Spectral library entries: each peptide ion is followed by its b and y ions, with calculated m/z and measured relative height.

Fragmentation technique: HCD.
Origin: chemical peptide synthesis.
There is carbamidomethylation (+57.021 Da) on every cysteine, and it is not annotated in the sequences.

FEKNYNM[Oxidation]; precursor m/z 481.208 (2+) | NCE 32
166.053/100 y_1
277.118/26 b_2
280.096/24 y_2
443.159/7 y_3
519.256/20 b_4
557.202/6 y_4
682.320/16 b_5
685.297/48 y_5
814.340/24 y_6

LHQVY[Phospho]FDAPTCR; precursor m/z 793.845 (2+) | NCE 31
175.119/13 y_1
251.150/100 b_2
379.209/50 b_3
478.277/14 b_4
533.250/25 y_4
604.287/68 y_5
719.314/7 y_6
721.307/4 b_5
737.303/50 y_11²⁺
866.383/17 y_7
983.402/12 b_7
1054.439/8 b_8
1109.412/34 y_8
1208.481/37 y_9
1336.539/8 y_10

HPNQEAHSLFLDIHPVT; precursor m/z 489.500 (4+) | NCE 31
110.071/100 immonium H
120.066/77 y_1
219.134/4 y_2
235.119/34 b_2
316.187/23 y_3
339.154/3 b_6²⁺
407.683/35 b_7²⁺
451.199/86 b_8²⁺
453.246/12 y_4
507.741/69 b_9²⁺
527.800/5 y_9²⁺
547.271/18 b_14³⁺
566.330/16 y_5
579.622/5 b_15³⁺
581.275/62 b_10²⁺
606.263/4 b_5
612.644/4 b_16³⁺
637.817/9 b_11²⁺
677.300/13 b_6
681.357/45 y_6
695.331/71 b_12²⁺
751.873/23 b_13²⁺
794.441/9 y_7

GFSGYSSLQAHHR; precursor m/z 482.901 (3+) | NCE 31
175.119/40 y_1
205.097/39 b_2
292.129/5 b_3
312.178/38 y_2
381.212/14 y_6²⁺
424.728/22 y_7²⁺
449.237/40 y_3
468.244/57 y_8²⁺
520.274/51 y_4
549.776/31 y_9²⁺
578.286/45 y_10²⁺
621.802/100 y_11²⁺
648.332/53 y_5
761.417/32 y_6
848.449/34 y_7
935.481/34 y_8

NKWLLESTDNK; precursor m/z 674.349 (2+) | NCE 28
147.113/5 y_1
243.145/50 b_2
261.156/34 y_2
376.183/4 y_3
429.224/42 b_3
477.230/5 y_4
542.309/27 b_4
564.262/22 y_5
617.327/17 y_10²⁺
655.393/16 b_5
693.305/29 y_6
784.435/9 b_6
806.389/48 y_7
871.467/2 b_7
919.473/72 y_8
972.515/2 b_8
1087.542/18 b_9
1105.552/100 y_9
1201.585/3 b_10

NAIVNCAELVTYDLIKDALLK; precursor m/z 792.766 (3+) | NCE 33
147.113/59 y_1
186.087/77 b_2
260.197/60 y_2
299.171/100 b_3
373.281/14 y_3
398.240/9 b_4
444.318/8 y_4
559.345/24 y_5
596.353/10 y_10²⁺
646.877/9 y_11²⁺
687.440/26 y_6
696.411/12 y_12²⁺
752.953/9 y_13²⁺
852.993/21 y_15²⁺
933.008/13 y_16²⁺
990.030/14 y_17²⁺
1028.635/21 y_9
1039.564/12 y_18²⁺
1191.698/21 y_10
1292.746/62 y_11
1391.814/33 y_12
1504.899/15 y_13
1633.941/15 y_14
1704.978/9 y_15

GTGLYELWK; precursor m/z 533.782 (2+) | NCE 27
147.113/25 y_1
159.076/65 b_2
216.098/13 b_3
329.182/14 b_4
333.192/38 y_2
369.695/18 y_5²⁺
426.237/4 y_6²⁺
446.276/22 y_3
454.747/3 y_7²⁺
492.245/2 b_5
505.271/8 y_8²⁺
575.319/33 y_4
734.372/2 b_7
738.382/100 y_5
851.466/14 y_6
908.488/88 y_7

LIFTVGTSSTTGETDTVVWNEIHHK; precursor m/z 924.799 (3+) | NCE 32
147.113/5 y_1
227.175/100 b_2
284.172/38 y_2
374.244/18 b_3
421.231/48 y_3
475.292/19 b_4
482.243/2 y_7²⁺
531.778/4 y_8²⁺
534.315/18 y_4
574.360/3 b_5
631.836/2 y_10²⁺
663.357/13 y_5
689.349/2 y_11²⁺
739.873/3 y_12²⁺
777.400/36 y_6
832.905/5 y_14²⁺
883.429/8 y_15²⁺
933.953/7 y_16²⁺
963.480/66 y_7
977.469/10 y_17²⁺
1020.985/10 y_18²⁺
1062.548/56 y_8
1071.509/8 y_19²⁺
1100.019/27 y_20²⁺
1149.553/10 y_21²⁺
1161.616/15 y_9
1200.077/4 y_22²⁺
1262.664/18 y_10
1273.612/3 y_23²⁺
1377.691/12 y_11
1478.739/17 y_12
1607.781/4 y_13
1664.803/13 y_14
1765.850/6 y_15
1866.898/3 y_16

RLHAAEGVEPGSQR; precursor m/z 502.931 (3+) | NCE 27
175.119/2 y_1
204.129/2 b_3²⁺
239.648/8 b_4²⁺
272.646/48 y_5²⁺
275.166/12 b_5²⁺
303.178/3 y_2
337.167/2 y_6²⁺
339.688/14 b_6²⁺
368.198/56 b_7²⁺
390.210/2 y_3
407.251/6 b_3
417.733/22 b_8²⁺
447.231/12 y_4
478.288/5 b_4
482.254/43 b_9²⁺
530.780/1 b_10²⁺
544.284/100 y_5
549.326/6 b_5
673.326/21 y_6
678.368/6 b_6
735.390/21 b_7
772.395/2 y_7
829.416/6 y_8
834.458/12 b_8
958.459/3 y_9
963.501/10 b_9

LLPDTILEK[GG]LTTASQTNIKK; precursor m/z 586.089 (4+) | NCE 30
147.113/9 y_1
227.175/32 b_2
275.208/5 y_2
409.740/3 y_7²⁺
439.255/6 b_4
445.259/5 y_8²⁺
482.947/2 y_12³⁺
495.783/8 y_9²⁺
540.303/10 b_5
546.306/18 y_10²⁺
563.656/2 y_14³⁺
601.351/2 y_15³⁺
602.848/10 y_11²⁺
673.376/2 y_17³⁺
676.395/6 b_11²⁺
705.727/100 y_18³⁺
723.917/10 y_12²⁺
731.441/6 y_6
743.421/4 y_19³⁺
788.439/12 y_13²⁺
818.473/16 y_7
844.981/23 y_14²⁺
889.510/11 y_8
901.523/8 y_15²⁺
952.047/15 y_16²⁺
990.558/13 y_9
1009.560/12 y_17²⁺
1091.605/12 y_10
1204.690/3 y_11

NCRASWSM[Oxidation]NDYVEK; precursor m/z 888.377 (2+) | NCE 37
147.113/76 y_1
275.081/20 b_2
276.155/93 y_2
375.224/51 y_3
431.182/40 b_3
502.219/31 b_4
538.287/51 y_4
589.251/51 b_5
619.737/36 b_10²⁺
653.314/7 y_5
775.330/100 b_6
862.362/45 b_7
1009.398/25 b_8
1238.468/60 b_10
1401.531/15 b_11

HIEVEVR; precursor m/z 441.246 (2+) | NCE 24
175.119/7 y_1
251.150/54 b_2
274.187/40 y_2
380.193/4 b_3
403.230/3 y_3
479.261/4 b_4
502.298/13 y_4
608.304/19 b_5
631.341/100 y_5
707.372/3 b_6
744.425/47 y_6